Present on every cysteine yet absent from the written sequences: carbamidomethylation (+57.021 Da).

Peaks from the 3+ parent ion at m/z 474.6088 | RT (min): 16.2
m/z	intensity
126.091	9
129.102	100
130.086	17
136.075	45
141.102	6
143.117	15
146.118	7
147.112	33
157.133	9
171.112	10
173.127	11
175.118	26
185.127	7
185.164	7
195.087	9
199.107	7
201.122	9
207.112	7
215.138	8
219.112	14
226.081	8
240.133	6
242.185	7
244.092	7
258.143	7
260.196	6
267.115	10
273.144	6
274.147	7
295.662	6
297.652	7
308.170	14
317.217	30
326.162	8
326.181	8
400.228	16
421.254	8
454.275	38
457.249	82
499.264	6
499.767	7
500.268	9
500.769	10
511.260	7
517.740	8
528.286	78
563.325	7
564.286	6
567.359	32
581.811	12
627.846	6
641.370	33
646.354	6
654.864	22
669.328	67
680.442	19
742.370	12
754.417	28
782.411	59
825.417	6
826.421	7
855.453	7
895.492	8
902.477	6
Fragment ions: 147.112 -> y1 +K; 260.196 -> y2 +I; 317.217 -> y3 +G; 454.275 -> y4 +H; 567.359 -> y5 +I; 680.442 -> y6 +I; 654.864 -> y11^2; 242.185 -> b2 +IK; 742.370 -> b6; 855.453 -> b7 +I; 581.811 -> b10^2 +IHG; 129.102 -> y1-18; 130.086 -> y1-17; 646.354 -> y11-17^2; 308.170 -> int. IHG; 421.254 -> int. IIHG
First choice: IKENEQIIHGIK (0.99)
Modifications: none; Chemical formula: C63H108N18O19; Monoisotopic mass: 1420.8038 Da; Mass error: +0.5 ppm; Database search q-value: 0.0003; Observed mass: 1420.805 Da

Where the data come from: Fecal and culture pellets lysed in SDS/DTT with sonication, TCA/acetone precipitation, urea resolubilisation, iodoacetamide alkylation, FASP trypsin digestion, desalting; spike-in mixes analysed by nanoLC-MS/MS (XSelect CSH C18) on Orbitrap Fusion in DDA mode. Sample conditions: organism: mouse gut microbiome with Escherichia coli spike-in; material: feces peptides spiked with E. coli peptides; treatment: 13C-labeled E. coli peptide spike-in; dose: 50 atom% 13C. Protease for the digest: trypsin. Instrument: Orbitrap Fusion (fragmentation by HCD).